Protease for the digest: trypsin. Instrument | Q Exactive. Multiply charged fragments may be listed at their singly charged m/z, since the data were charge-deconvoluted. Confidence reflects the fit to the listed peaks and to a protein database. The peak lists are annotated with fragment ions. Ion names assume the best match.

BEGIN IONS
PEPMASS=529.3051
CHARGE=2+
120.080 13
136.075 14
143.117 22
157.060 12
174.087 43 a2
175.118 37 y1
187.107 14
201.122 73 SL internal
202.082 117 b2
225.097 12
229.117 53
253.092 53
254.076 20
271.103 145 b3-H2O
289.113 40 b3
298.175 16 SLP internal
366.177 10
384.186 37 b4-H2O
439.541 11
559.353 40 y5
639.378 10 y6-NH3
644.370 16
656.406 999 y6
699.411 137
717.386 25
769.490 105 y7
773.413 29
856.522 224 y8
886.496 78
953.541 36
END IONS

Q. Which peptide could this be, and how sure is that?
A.
  NSSLPSLIAR (prob. 0.99)

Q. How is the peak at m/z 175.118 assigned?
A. Assignment for m/z 175.118: y1, i.e. the last residue (R), charge 1+.

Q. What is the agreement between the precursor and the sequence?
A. Since the calculated m/z is 529.3037, the error works out to +2.7 ppm.

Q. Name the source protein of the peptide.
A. PB1 domain-containing protein (AN1_LOCUS7164, A0A654EQW2), residues 109 to 118; number of other genes with the same peptide: 5.

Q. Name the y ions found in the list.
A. y1, y5, y6, y7 and y8.